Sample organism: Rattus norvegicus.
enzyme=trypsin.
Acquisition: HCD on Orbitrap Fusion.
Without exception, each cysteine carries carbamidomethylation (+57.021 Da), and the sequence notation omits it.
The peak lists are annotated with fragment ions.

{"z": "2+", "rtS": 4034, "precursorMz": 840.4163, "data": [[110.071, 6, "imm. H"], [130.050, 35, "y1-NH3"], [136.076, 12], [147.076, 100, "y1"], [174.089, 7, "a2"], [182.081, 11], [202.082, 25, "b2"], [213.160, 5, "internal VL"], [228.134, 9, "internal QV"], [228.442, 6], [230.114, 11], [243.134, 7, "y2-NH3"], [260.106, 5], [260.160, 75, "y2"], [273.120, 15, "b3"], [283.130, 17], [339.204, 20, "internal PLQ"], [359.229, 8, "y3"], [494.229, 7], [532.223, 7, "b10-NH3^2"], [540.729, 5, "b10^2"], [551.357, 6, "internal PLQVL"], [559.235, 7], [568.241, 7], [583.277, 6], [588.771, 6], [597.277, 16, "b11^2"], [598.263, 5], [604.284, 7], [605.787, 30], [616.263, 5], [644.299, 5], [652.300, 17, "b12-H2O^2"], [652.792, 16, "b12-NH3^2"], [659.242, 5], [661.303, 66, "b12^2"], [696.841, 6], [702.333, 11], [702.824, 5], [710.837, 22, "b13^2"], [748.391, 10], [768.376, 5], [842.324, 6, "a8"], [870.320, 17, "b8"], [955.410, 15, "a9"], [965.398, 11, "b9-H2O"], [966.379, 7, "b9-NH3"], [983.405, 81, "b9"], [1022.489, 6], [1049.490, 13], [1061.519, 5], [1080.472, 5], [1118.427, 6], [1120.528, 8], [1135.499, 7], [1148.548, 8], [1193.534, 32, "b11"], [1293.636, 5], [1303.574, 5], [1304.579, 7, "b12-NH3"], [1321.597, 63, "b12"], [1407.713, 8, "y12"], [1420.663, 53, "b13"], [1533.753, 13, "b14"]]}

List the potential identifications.
  NSASEEDHLPLQVLQ (prob. 0.99)

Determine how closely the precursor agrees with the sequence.
Referenced to the computed m/z of 840.4154, the error is +1.1 ppm.

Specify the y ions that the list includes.
y1, y2, y3 and y12.